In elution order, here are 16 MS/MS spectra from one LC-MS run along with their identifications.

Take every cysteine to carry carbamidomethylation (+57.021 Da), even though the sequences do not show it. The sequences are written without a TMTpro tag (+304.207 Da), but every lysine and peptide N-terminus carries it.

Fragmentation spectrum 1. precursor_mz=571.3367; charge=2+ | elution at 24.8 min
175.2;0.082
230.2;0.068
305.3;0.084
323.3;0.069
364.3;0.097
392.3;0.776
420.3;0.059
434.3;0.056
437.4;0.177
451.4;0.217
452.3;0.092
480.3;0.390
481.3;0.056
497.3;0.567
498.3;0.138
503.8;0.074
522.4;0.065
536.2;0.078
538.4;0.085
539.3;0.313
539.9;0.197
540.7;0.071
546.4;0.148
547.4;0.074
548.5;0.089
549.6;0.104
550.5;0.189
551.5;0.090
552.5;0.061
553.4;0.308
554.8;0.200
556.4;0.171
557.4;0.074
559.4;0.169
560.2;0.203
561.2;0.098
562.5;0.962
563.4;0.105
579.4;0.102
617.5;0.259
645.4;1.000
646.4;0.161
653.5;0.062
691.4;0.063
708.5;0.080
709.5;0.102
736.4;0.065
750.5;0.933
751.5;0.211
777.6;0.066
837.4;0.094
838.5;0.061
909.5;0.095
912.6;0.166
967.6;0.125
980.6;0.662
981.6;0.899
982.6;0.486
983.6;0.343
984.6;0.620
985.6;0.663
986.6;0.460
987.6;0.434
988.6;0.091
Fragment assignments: y1 at 175.2; a1 at 364.3; b1 at 392.3; y4 at 497.3; y4+i at 498.3; b3 at 546.4; parent-H2O^2 at 562.5; y5-NH3 at 579.4; b4 at 645.4; b4+i at 646.4; y6 at 653.5; y7 at 750.5; y7+i at 751.5; b7 at 967.6
Candidates: {"SPGVPPQR": "fairly high"}

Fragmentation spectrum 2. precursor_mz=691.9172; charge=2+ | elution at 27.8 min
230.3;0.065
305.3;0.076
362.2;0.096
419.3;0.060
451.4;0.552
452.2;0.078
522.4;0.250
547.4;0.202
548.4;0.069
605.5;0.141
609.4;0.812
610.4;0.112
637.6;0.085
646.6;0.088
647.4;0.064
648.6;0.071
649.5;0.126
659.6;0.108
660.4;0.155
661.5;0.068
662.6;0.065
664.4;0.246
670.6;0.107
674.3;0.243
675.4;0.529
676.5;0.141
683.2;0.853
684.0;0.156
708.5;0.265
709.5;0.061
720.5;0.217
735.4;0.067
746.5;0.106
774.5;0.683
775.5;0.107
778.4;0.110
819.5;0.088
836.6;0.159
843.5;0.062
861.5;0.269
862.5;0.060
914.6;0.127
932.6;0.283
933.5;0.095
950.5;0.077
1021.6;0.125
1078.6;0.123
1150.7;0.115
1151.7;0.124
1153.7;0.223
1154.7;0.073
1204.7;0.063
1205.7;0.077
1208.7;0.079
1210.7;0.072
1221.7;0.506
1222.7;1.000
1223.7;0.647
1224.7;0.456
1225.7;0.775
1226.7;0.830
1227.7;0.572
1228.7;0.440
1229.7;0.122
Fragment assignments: b1 at 362.2; b2 at 419.3; y1 at 451.4; y1+i at 452.2; y2 at 522.4; b3 at 547.4; b3+i at 548.4; y3 at 609.4; y3+i at 610.4; b4 at 675.4; b4+i at 676.5; parent-H2O^2 at 683.2; y4 at 708.5; y4+i at 709.5; a5 at 746.5; b5 at 774.5; b5+i at 775.5; y5-NH3 at 819.5; y5 at 836.6; b6-H2O at 843.5; b6 at 861.5; b6+i at 862.5; b7-H2O at 914.6; b7 at 932.6; b7+i at 933.5; y7 at 1021.6
Candidates: {"GGQQVSAK": "high"}

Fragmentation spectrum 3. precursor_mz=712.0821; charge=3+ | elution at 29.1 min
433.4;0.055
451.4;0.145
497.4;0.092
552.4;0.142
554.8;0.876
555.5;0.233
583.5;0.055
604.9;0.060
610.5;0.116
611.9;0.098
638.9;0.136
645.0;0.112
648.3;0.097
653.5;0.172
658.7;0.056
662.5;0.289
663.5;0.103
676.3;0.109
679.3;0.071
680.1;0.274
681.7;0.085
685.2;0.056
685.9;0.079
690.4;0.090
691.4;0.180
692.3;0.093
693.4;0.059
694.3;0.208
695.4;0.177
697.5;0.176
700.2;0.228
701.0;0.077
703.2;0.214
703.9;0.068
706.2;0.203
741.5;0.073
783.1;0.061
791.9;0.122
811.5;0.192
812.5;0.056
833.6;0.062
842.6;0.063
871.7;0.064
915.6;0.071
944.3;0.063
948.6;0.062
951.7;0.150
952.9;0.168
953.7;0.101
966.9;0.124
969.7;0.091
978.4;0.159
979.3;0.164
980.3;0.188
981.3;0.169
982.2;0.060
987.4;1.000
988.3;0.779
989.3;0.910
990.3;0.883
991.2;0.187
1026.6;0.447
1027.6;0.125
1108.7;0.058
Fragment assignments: y1 at 451.4; b3^2 at 497.4; y2 at 552.4; b4^2 at 554.8; b5^2 at 583.5; b6^2 at 611.9; y3 at 653.5; b7^2 at 662.5; parent-H2O^3 at 706.2; b9^2 at 741.5; b10-H2O^2 at 783.1; b10^2 at 791.9; y5 at 811.5; y5+i at 812.5; b11-H2O^2 at 833.6; b11^2 at 842.6; y7 at 969.7; y8 at 1026.6; y8+i at 1027.6; b4 at 1108.7
Candidates: {"KQQDGGTTGTTK": "high"}

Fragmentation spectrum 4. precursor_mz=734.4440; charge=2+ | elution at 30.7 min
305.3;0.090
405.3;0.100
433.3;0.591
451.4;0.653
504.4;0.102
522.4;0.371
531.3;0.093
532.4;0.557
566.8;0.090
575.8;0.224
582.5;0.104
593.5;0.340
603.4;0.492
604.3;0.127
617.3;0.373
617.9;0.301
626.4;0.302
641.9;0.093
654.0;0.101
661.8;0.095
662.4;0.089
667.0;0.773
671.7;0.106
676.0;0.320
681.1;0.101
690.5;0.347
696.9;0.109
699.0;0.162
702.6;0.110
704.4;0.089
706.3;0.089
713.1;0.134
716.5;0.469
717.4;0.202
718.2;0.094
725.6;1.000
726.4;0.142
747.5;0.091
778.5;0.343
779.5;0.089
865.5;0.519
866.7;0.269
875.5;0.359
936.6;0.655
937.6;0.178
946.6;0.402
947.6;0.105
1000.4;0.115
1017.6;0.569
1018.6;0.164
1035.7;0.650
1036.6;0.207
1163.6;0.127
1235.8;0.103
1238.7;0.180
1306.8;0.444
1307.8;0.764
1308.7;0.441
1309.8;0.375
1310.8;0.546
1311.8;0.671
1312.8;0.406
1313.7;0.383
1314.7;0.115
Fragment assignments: a1 at 405.3; b1 at 433.3; y1 at 451.4; a2 or y2-H2O at 504.4; y2 at 522.4; b2 at 532.4; y3 at 593.5; b3 at 603.4; b3+i at 604.3; a4 at 662.4; b4 at 690.5; parent-H2O^2 at 725.6; b5 at 747.5; y5 at 778.5; y5+i at 779.5; y6 at 865.5; y6+i at 866.7; b6 at 875.5; y7 at 936.6; y7+i at 937.6; b7 at 946.6; b7+i at 947.6; b8 at 1017.6; b8+i at 1018.6; y8 at 1035.7; y8+i at 1036.6
Candidates: {"QVASGQAAK": "high"}

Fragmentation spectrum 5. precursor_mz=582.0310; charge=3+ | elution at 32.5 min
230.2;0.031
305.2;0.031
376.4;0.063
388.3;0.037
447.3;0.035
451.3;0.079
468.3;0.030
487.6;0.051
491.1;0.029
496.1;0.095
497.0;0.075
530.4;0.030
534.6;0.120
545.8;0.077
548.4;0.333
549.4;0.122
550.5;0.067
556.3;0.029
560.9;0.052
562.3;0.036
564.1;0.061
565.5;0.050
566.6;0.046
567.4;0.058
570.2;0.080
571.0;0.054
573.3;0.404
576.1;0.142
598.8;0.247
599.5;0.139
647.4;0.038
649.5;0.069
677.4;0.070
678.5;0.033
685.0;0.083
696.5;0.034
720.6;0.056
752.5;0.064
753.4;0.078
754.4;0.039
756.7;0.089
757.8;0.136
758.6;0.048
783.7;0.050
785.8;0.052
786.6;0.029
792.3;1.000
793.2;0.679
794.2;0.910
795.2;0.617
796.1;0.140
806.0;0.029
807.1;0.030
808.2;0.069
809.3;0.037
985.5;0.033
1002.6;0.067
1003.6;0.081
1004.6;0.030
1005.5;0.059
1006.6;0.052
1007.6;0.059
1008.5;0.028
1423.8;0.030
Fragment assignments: b1 at 376.4; b2 at 447.3; y1 at 451.3; y4^2 at 534.6; y2 or b3 at 548.4; parent-H2O^3 at 576.1; y5^2 or b6^2 at 598.8; b7^2 at 647.4; y6^2 at 649.5; b4 at 677.4; b4+i at 678.5; y7^2 at 685.0
Candidates: {"AATESKPK": "fairly high"}

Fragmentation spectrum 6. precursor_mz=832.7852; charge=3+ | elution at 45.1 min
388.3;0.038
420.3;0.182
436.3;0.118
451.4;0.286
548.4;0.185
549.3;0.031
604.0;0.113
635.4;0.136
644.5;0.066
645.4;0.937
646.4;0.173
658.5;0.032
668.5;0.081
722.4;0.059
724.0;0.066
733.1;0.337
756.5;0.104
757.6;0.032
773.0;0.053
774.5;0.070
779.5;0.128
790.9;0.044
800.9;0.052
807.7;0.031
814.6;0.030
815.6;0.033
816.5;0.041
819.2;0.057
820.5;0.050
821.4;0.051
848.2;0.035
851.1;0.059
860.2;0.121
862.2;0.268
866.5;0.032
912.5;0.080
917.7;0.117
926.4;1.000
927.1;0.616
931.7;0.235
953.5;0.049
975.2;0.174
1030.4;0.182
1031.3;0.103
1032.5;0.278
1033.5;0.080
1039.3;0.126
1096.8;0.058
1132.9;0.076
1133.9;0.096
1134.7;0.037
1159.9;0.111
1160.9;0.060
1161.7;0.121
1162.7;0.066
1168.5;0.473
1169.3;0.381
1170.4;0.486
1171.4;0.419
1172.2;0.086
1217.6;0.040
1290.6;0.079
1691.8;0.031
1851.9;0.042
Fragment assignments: b1 at 420.3; y1 at 451.4; y2 or b2 at 548.4; y5^2 at 604.0; b3 at 635.4; y3 at 645.4; y3+i at 646.4; y6^2 at 668.5; y7-H2O^2 at 724.0; y7^2 at 733.1; y4-H2O at 756.5; y4 at 774.5; y9^2 at 819.2; b10^2 at 862.2; b11-H2O^2 or b6 at 917.7; b11^2 at 926.4; y11^2 at 931.7; y12^2 or b12^2 at 975.2; b7 at 1032.5; b7+i at 1033.5; y13^2 at 1039.3; b8 at 1161.7; b8+i at 1162.7; b9 at 1290.6; b11 at 1851.9
Candidates: {"DQSPQGDEEKEPPK": "high"}

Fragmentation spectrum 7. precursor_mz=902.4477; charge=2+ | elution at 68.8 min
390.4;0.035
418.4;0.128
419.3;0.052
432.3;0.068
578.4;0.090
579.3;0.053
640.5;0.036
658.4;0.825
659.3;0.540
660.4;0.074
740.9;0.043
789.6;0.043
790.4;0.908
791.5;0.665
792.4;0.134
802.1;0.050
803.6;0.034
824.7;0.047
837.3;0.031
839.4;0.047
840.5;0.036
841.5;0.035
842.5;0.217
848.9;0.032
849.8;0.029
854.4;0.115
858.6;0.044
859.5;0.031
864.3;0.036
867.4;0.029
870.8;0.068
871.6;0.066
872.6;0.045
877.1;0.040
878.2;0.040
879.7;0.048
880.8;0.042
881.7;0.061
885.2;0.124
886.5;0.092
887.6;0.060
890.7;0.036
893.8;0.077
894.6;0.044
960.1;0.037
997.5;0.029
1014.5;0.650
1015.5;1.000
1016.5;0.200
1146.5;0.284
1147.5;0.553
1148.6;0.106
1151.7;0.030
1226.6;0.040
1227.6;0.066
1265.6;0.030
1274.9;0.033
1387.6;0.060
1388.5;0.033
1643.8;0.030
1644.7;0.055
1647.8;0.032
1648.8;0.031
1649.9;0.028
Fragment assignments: a1 at 390.4; b1 at 418.4; y4 at 432.3; b2 at 578.4; y6 at 658.4; b4 at 790.4; y8-H2O at 842.5; y10-NH3 at 997.5; y10 at 1014.5; b8 at 1146.5; y12 at 1226.6
Candidates: {"ICPDPGSDPEGSLR": "fairly high"}

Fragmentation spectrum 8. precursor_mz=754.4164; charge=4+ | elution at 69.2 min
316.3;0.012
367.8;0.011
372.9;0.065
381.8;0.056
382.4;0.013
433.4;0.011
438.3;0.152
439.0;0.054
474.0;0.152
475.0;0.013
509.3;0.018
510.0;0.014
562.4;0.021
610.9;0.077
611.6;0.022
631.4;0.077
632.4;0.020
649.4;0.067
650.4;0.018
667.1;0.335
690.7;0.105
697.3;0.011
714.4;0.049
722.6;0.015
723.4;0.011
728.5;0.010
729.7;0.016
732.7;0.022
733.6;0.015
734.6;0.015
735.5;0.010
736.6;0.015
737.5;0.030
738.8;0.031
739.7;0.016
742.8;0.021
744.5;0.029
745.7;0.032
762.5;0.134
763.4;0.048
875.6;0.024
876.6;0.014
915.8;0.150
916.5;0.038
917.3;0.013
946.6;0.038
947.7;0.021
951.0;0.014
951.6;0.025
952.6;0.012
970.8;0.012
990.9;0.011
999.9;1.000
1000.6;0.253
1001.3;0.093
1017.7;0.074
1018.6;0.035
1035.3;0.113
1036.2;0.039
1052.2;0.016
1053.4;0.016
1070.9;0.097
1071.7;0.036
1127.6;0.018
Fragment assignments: b6^2 at 438.3; b7^2 at 474.0; b3 at 562.4; y17^3 at 610.9; b4-H2O at 631.4; b4-H2O+i at 632.4; b4 at 649.4; b4+i at 650.4; y19^3 at 667.1; y20^3 at 690.7; y14^2 at 738.8; b5-H2O at 744.5; b5 at 762.5; b5+i at 763.4; b6 at 875.6; b6+i at 876.6; y17^2 at 915.8; b7 at 946.6; b7+i at 947.7; y19^2 at 999.9; b8-NH3 at 1000.6; b8 at 1017.7; b8+i at 1018.6; y20^2 at 1035.3; y21^2 at 1070.9
Candidates: {"GAESILAAPAPQQHQERPGAVAIGSVR": "high"}

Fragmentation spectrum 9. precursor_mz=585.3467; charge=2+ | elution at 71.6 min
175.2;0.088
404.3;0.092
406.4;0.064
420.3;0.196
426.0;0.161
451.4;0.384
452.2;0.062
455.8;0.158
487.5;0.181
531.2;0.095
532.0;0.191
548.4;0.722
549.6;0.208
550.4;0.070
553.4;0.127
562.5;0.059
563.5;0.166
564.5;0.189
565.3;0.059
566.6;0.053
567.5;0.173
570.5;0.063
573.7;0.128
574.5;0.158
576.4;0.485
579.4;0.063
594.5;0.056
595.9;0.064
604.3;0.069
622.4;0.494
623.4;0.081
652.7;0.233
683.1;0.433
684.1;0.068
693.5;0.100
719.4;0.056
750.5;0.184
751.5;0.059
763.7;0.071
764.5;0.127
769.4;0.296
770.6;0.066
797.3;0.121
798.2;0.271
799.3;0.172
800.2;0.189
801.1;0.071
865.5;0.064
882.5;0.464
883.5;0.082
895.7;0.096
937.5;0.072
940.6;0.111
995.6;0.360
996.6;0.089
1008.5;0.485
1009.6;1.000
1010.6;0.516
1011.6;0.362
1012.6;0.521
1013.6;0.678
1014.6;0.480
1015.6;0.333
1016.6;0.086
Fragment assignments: y1 at 175.2; b1 at 406.4; y4 at 548.4; y4+i at 549.6; parent-H2O^2 at 576.4; a3 at 594.5; b3-H2O at 604.3; b3 at 622.4; b3+i at 623.4; y6 at 764.5; b4 at 769.4; b4+i at 770.6; b5-NH3 at 865.5; b5 at 882.5; b5+i at 883.5; b6 at 995.6; b6+i at 996.6
Candidates: {"TSEFLLR": "fairly high"}

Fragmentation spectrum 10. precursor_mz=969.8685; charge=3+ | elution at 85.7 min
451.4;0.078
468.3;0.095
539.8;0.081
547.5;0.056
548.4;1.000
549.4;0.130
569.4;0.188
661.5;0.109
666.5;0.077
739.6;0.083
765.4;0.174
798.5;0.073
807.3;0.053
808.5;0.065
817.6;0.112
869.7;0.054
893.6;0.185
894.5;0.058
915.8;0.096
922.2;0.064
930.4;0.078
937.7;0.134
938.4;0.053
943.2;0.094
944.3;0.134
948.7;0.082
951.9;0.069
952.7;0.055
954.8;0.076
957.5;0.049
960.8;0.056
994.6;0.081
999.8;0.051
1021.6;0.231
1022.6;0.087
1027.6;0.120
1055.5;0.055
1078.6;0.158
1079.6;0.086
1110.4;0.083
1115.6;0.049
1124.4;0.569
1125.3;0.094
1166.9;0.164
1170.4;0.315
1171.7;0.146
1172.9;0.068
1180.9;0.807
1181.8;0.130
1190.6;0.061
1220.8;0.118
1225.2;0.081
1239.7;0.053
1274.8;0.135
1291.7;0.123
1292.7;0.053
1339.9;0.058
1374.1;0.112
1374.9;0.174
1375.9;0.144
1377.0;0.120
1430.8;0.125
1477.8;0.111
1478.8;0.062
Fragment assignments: y1 at 451.4; b1 at 468.3; y2 at 548.4; y2+i at 549.4; b2 at 569.4; y3 at 661.5; b3 at 666.5; y11^2 at 739.6; b4 at 765.4; y4 at 798.5; y13^2 at 817.6; b5 at 893.6; b5+i at 894.5; y15^2 at 915.8; y16^2 at 944.3; b6 at 1021.6; b6+i at 1022.6; y7 at 1027.6; b18^2 at 1055.5; b7 at 1078.6; b7+i at 1079.6; b19^2 at 1124.4; y20^2 at 1170.4; b20-H2O^2 at 1171.7; b20^2 at 1180.9; y8 at 1190.6; b9 at 1274.8; y9 at 1291.7; y9+i at 1292.7; b11 at 1430.8; y11 at 1477.8; y11+i at 1478.8
Candidates: {"YTPVQQGPVGVSVTYGGDHIPK": "high"}

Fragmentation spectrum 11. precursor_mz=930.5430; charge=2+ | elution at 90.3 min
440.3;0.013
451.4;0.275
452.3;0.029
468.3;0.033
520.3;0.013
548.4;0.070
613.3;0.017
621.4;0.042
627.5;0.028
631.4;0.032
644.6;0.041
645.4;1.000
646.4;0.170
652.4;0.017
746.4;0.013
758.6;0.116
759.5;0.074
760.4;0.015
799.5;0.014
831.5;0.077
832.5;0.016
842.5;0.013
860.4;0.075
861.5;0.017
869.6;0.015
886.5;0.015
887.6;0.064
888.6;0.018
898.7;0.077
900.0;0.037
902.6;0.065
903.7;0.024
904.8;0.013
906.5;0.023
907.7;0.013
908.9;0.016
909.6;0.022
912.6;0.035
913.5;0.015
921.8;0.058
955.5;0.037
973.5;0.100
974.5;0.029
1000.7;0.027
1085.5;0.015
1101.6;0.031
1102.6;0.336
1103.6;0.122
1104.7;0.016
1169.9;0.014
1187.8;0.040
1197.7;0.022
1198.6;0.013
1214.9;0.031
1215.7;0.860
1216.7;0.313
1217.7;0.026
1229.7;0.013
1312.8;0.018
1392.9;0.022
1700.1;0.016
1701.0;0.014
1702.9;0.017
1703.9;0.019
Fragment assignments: a1 at 440.3; y1 at 451.4; y1+i at 452.3; b1 at 468.3; y2 at 548.4; y3-H2O at 627.5; b2 at 631.4; y3 at 645.4; y3+i at 646.4; y4 at 758.6; b3 at 759.5; b3+i at 760.4; b4 at 860.4; b4+i at 861.5; y5 at 887.6; y5+i at 888.6; parent-H2O^2 at 921.8; b5-H2O at 955.5; b5 at 973.5; b5+i at 974.5; y6 at 1000.7; y7 at 1101.6; b6 at 1102.6; b6+i at 1103.6; a7 at 1187.8; b7-H2O at 1197.7; b7 at 1215.7; b7+i at 1216.7; b8 at 1312.8
Candidates: {"YYQTIEIPPK": "high"}

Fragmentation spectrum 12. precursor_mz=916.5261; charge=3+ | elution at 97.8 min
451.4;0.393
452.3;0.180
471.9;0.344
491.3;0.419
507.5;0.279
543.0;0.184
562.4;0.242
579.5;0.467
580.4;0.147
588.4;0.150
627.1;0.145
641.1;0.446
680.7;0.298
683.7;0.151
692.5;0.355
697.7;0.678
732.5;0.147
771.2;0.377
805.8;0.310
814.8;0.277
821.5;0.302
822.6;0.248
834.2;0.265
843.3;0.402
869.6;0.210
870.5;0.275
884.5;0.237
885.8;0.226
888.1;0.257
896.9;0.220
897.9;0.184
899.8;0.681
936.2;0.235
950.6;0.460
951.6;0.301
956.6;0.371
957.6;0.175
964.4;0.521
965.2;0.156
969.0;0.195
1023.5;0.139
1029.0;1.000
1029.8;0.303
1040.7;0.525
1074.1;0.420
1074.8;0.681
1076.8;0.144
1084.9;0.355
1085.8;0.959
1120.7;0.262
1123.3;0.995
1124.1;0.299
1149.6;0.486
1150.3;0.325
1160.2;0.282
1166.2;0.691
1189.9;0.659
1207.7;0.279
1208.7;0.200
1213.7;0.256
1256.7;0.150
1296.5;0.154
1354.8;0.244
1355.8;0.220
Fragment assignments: y1 at 451.4; y2 at 579.5; y2+i at 580.4; b9^2 at 641.1; y3 at 692.5; b10^2 at 697.7; b4 at 732.5; b11^2 at 771.2; b12^2 at 814.8; y4 at 821.5; b13-H2O^2 at 834.2; b13^2 at 843.3; b5 at 869.6; y13^2 at 896.9; b14^2 at 899.8; y5 at 950.6; y5+i at 951.6; b6 at 956.6; b6+i at 957.6; b15^2 at 964.4; b16^2 at 1029.0; b17^2 at 1084.9; y7 at 1120.7; b18^2 or b8-H2O at 1149.6; y8 at 1207.7; y8+i at 1208.7; y9 at 1354.8; y9+i at 1355.8
Candidates: {"TVVQHSPNLIFSGIEEIQK": "high"}

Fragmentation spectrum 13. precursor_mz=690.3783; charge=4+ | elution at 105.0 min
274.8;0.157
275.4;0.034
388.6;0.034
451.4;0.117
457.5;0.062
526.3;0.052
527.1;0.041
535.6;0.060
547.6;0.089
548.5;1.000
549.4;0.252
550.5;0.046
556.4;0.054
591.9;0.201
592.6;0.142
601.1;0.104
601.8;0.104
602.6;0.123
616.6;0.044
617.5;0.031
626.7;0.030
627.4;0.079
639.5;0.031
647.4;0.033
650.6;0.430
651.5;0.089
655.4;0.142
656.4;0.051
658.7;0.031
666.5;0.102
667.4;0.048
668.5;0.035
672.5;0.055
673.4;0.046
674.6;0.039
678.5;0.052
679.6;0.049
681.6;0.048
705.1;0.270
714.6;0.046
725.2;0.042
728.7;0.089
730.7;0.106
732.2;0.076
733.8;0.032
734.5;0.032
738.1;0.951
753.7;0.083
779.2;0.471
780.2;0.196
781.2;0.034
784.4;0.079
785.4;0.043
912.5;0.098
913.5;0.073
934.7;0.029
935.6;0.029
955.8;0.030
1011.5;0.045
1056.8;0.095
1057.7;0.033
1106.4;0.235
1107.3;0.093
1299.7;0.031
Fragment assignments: y2^2 at 274.8; y1 at 451.4; y2 at 548.5; y2+i at 549.4; b9^2 at 601.1; y8^2 at 601.8; y3 at 647.4; b10^2 at 650.6; y9^2 at 666.5; b11^2 at 714.6; y10^2 at 730.7; b12^2 at 779.2; b17^2 at 1056.8; b18^2 at 1106.4; b10 at 1299.7
Candidates: {"GFSFVASSLVQEPSQQDVPK": "fairly high"}

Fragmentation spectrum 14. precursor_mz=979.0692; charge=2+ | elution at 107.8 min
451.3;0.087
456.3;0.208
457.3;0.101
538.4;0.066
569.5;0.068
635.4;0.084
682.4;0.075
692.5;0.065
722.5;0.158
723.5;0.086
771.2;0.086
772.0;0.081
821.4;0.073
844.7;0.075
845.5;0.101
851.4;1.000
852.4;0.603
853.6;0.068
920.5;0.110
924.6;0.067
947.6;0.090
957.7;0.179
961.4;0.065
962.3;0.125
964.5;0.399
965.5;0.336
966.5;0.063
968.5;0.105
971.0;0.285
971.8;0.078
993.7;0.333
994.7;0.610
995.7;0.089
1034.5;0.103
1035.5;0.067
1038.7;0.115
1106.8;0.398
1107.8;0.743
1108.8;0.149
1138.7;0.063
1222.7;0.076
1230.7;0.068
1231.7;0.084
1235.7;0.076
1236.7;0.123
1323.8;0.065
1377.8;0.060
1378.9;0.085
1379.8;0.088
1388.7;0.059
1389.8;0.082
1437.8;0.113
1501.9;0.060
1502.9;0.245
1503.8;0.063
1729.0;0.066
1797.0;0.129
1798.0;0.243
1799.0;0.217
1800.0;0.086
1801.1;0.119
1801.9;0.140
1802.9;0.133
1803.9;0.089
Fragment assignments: y4 at 456.3; y5 at 569.5; b3 at 635.4; y6 at 682.4; b5 at 851.4; b5+i at 852.4; b6-NH3 at 947.6; b6 at 964.5; y9 at 993.7; y10 at 1106.8; b10 at 1388.7; b11 at 1501.9
Candidates: {"SENTDIPTLLIPAIR": "fairly high"}

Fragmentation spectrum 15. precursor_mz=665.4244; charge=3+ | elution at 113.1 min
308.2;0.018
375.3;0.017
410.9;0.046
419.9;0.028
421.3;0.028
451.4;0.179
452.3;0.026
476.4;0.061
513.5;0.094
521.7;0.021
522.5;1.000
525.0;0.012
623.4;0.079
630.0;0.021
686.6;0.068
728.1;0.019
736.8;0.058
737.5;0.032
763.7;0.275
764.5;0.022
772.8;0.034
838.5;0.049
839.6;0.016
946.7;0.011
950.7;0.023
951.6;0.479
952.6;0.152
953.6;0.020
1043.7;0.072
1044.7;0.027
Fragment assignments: y1 at 451.4; y1+i at 452.3; b6^2 at 476.4; y7-H2O^2 at 513.5; y7^2 or y2 at 522.5; y3 at 623.4; b9^2 at 630.0; b10^2 at 686.6; b12-H2O^2 at 763.7; b12^2 at 772.8; b5 at 838.5; b5+i at 839.6; y6 at 946.7; b6 at 951.6; b6+i at 952.6; y7 at 1043.7; y7+i at 1044.7
Candidates: {"YVISAIPPILTAK": "high"}

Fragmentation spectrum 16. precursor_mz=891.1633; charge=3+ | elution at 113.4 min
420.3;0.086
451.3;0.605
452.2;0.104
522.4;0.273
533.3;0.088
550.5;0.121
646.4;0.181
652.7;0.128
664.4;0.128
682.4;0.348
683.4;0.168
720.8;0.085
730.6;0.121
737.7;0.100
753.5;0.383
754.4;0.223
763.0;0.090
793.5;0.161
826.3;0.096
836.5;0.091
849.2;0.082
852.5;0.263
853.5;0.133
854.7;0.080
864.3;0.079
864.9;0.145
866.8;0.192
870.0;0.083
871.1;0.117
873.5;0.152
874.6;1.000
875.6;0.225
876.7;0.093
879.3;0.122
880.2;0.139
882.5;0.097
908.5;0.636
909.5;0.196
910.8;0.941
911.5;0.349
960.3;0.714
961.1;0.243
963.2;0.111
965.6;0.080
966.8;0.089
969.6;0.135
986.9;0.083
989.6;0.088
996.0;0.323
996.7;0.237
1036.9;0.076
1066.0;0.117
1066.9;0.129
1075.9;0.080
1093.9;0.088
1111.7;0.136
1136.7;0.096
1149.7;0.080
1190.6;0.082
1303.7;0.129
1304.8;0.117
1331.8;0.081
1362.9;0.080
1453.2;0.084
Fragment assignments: y1 at 451.3; y1+i at 452.2; y2 at 522.4; b10^2 at 652.7; y3-H2O at 664.4; y3 at 682.4; y3+i at 683.4; b5 at 730.6; y4 at 753.5; y4+i at 754.4; y5 at 852.5; y5+i at 853.5; b15^2 at 910.8; b16^2 at 960.3; y6 at 965.6; b17^2 at 996.0; b18^2 at 1075.9; b9 at 1190.6; b10 at 1303.7; b10+i at 1304.8; a11 at 1362.9
Candidates: {"VIAAATQCALSTSQLVACAK": "high"}

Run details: The sample is from Rattus norvegicus. Protein digestion was performed with trypsin. Acquisition details: instrument Orbitrap Fusion Lumos, fragmentation CID. Fragment tolerance: 0.5 m/z.